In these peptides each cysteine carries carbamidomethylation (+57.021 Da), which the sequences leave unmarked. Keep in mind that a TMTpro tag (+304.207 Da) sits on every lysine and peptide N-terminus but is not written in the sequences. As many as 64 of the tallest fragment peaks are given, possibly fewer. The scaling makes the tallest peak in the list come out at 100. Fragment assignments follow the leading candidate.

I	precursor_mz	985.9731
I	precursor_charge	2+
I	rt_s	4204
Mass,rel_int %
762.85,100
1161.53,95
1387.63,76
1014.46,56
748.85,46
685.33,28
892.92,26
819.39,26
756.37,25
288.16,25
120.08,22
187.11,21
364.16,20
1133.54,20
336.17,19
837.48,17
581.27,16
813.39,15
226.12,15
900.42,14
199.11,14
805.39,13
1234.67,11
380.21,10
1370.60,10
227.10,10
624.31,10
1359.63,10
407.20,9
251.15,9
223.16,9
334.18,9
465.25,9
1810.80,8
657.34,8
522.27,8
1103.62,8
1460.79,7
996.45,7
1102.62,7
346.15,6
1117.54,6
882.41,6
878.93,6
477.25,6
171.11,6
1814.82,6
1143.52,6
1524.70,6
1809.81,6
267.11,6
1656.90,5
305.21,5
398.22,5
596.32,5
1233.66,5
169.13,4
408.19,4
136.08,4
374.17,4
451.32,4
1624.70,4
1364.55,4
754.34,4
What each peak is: 762.85 -> b11^2, 1161.53 -> b8, 1387.63 -> b10, 1014.46 -> b7, 685.33 -> b3, 892.92 -> b13^2, 819.39 -> b12^2, 756.37 -> b4, 120.08 -> Imm-F, 187.11 -> y2, 364.16 -> internal-PEH, 1133.54 -> a8, 813.39 -> b5, 900.42 -> b6, 199.11 -> internal-PE-CO, 1370.60 -> b10-NH3, 227.10 -> internal-PE, 624.31 -> internal-PEHIF, 1359.63 -> a10, 251.15 -> internal-HI, 223.16 -> internal-HI-CO, 334.18 -> y3, 465.25 -> b1, 657.34 -> a3, 522.27 -> b2, 996.45 -> b7-H2O, 346.15 -> internal-PEH-H2O, 882.41 -> b6-H2O, 477.25 -> internal-PEHI, 1143.52 -> b8-H2O, 1524.70 -> b11, 267.11 -> internal-EH, 305.21 -> intact tag, 398.22 -> internal-HIF, 136.08 -> Imm-Y, 374.17 -> internal-FPE, 754.34 -> b11-NH3^2
Assignment: CGYAGSNFPEHIFPA (99%)
Modified residues: only the fixed ones | Elemental formula: C84[13C]7H128N20[15N]2O25S | Calculated mass: 1969.9317 Da | Precursor error: -0.0 ppm | Intensity explained: 72% | Cleavages seen: 12 of 14 | Observed mass: 1969.932 Da | Cleavage: one end was not made by the enzyme | Order taken from the database: P9-E10, P14-A15

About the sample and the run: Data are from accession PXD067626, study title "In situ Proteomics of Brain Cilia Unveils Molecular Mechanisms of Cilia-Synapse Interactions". Sample species: Mus musculus. Conditions of this sample: extract: streptavidin-enriched biotinylated proteins; fraction: fraction 6. The peptides result from digestion with trypsin. The fragmentation method was HCD.